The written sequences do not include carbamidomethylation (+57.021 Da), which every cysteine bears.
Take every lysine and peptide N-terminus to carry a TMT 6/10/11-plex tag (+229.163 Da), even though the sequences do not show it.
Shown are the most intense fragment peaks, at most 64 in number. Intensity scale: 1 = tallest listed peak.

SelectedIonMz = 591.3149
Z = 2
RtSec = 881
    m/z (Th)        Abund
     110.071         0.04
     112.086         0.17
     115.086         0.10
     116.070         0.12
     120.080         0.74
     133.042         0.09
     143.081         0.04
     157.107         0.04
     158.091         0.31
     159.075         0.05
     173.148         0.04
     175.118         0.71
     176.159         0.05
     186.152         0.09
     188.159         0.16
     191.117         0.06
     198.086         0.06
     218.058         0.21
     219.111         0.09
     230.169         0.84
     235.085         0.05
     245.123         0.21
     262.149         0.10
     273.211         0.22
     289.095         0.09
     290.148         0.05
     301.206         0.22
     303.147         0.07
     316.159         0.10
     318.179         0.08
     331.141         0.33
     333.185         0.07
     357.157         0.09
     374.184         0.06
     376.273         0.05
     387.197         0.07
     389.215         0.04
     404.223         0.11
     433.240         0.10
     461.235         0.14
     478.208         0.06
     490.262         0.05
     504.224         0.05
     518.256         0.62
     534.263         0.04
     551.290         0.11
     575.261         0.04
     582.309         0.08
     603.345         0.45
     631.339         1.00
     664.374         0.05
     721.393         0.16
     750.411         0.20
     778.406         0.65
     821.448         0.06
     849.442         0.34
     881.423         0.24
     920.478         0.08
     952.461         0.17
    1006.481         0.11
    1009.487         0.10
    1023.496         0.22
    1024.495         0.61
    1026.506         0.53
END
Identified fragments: immonium R-NH3 (112.086); int(AA-CO) (115.086); immonium F (120.080); immonium C(cam) (133.042); int(AA) (143.081); y1-H2O (157.107); y1-NH3 (158.091); int(AS) (159.075); y1 (175.118); int(FA-CO) (191.117); int(CG) (218.058); int(FA) (219.111); tag ion (230.169); y2-NH3 (245.123); y2 (262.149); a1 (273.211); int(FAA) (290.148); b1 (301.206); y3-NH3 (316.159); int(GLF) (318.179); int(CGL) (331.141); y3 (333.185); y4-NH3 (387.197); int(GLFA) (389.215); y4 (404.223); a2 (433.240); b2 (461.235); int(CGLF) (478.208); a3 (490.262); b3 (518.256); y5-NH3 (534.263); y5 (551.290); prec-H2O^2 (582.309); a4 (603.345); b4 (631.339); y6 (664.374); y7 (721.393); a5 (750.411); b5 (778.406); a6 (821.448); b6 (849.442); y8 (881.423); b7 (920.478)
ID: ACGLFAASR - almost certain
Mods: only the fixed ones | Molecular formula: C48[13C]4H85N14[15N]O14S | Calculated monoisotopic mass: 1180.6226 Da | Error: -6.2 ppm | Share of listed intensity explained: 77% | Measured neutral mass: 1180.615 Da

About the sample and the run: Peptides were generated by digestion with trypsin. The peptide ions were fragmented by HCD.